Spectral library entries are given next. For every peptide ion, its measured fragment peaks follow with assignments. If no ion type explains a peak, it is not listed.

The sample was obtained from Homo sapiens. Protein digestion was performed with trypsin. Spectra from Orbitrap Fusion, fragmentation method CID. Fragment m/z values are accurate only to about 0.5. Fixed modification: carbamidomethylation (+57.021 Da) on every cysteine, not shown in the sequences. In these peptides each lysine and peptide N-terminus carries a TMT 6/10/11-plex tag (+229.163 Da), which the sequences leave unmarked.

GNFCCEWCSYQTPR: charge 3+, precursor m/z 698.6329
272.23; 27 <y2>,
373.24; 33 <y3>,
376.29; 25 <y6²⁺>,
447.34; 16 <y7-H2O²⁺>,
456.47; 15 <y7²⁺>,
501.34; 19 <y4>,
549.56; 27 <y8²⁺>,
592.45; 70 <b7²⁺>,
614.22; 21 <y9²⁺>,
663.32; 32 <b8-H2O²⁺>,
664.31; 24 <y5>,
672.30; 60 <b8²⁺>,
708.21; 20 <b4>,
715.90; 15 <b9²⁺>,
751.45; 43 <y6>,
911.41; 100 <y7>
Estimated confidence: high, 99%